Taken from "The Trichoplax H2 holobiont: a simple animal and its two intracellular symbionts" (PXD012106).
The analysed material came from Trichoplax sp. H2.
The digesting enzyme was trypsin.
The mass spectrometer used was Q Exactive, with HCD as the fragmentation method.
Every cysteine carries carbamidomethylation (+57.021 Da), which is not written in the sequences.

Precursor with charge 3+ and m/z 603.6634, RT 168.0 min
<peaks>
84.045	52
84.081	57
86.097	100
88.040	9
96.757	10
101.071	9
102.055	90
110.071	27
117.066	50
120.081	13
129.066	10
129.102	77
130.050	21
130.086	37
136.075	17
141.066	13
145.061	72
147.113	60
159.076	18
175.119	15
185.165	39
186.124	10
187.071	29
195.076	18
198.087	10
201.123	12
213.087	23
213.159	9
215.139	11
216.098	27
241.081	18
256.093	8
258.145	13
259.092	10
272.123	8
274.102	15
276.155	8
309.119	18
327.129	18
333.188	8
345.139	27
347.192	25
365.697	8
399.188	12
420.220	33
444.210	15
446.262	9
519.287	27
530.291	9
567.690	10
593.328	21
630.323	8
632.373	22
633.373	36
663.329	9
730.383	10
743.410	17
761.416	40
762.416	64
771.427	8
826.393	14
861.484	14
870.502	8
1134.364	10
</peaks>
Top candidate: no reliable match